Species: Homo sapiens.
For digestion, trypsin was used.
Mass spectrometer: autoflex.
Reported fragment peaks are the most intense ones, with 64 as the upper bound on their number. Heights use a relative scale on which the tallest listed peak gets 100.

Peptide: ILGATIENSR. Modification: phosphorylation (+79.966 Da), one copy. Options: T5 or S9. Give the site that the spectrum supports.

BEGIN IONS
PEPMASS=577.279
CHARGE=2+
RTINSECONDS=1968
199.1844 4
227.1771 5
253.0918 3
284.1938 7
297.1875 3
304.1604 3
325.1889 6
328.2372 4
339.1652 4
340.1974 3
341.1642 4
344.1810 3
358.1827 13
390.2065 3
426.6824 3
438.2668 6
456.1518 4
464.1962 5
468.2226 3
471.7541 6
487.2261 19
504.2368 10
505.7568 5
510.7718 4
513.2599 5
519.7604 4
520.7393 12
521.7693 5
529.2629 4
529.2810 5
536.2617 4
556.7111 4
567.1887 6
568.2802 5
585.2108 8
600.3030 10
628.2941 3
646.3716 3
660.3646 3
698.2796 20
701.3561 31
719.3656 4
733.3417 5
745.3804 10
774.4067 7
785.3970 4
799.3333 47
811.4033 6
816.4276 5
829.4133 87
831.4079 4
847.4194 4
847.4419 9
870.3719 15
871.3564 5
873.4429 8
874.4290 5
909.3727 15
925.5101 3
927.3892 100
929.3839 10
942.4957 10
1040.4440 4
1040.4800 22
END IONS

The modified site is S9, giving ILGATIENS(ph)R. The ion evidence from y3+ at 456.1518, y4+ at 585.2108 and y5+ at 698.2796 matches a modified S9 and not a modification on T5.

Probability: 99%
Annotation: y3+ at 456.15, y4+ at 585.21, y5+ at 698.28, y6+ at 799.33, y7+ at 870.37, y8+ at 927.39, y8++ at 464.20, y9+ at 1040.48, y9++ at 520.74, b2+ at 227.18, b3+ at 284.19, y3-H3PO4+ at 358.18, y4-H3PO4+ at 487.23, y4-H2O+ at 567.19, y5-H3PO4+ at 600.30, y6-H3PO4+ at 701.36, y7-H2O++ at 426.68, y8-H3PO4+ at 829.41, y8-H2O+ at 909.37, y9-H3PO4+ at 942.50, y9-H3PO4++ at 471.75, b5-H2O+ at 438.27, a2+ at 199.18, precursor-H2O++ at 568.28, int(TIE) at 344.18